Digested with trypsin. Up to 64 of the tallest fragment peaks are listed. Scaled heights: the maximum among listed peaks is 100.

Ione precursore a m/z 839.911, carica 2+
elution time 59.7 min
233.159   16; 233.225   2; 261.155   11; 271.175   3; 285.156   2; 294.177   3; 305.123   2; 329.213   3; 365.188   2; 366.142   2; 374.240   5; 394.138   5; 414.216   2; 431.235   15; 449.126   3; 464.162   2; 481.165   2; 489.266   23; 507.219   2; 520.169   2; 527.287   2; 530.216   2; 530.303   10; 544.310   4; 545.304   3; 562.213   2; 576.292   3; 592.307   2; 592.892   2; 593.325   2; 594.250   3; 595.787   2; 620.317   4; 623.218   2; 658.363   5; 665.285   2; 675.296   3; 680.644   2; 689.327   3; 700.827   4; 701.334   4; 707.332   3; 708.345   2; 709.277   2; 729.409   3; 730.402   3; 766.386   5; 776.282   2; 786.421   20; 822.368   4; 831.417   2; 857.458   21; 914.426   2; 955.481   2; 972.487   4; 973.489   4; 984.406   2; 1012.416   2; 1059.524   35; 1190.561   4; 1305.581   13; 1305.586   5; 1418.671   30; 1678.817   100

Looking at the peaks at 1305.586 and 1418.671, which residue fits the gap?
A residue mass of 113.084, that of leucine or isoleucine (L/I), matches the observed gap of 113.085.

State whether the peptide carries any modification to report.
Nope.

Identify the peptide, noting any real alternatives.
{"FLLDMSDAGAQVHFK": "firm"}

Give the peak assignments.
1678.82 is prec; 1059.52 is y10; 1418.67 is y13; 489.27 is b4; 857.46 is y8; 786.42 is y7; 431.24 is y3; 261.16 is b2; 530.30 is y4; 658.36 is y5; 766.39 is y14^2; 1305.59 is y12; 374.24 is b3; 620.32 is b5; 973.49 is y9 13C; 701.33 is y13-17^2; 700.83 is y13-18^2; 822.37 is b7; 972.49 is y9; 1190.56 is y11; 707.33 is b6; 294.18 is y2; 729.41 is y6; 689.33 is b6-18; 414.22 is y3-17; 831.42 is prec-17^2; 955.48 is y9-17; 595.79 is y11^2

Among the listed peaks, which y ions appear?
y2, y3, y4, y5, y6, y7, y8, y9, y10, y11, y12, y13 and y14.

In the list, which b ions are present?
b2, b3, b4, b5, b6 and b7.

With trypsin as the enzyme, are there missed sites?
No site was missed.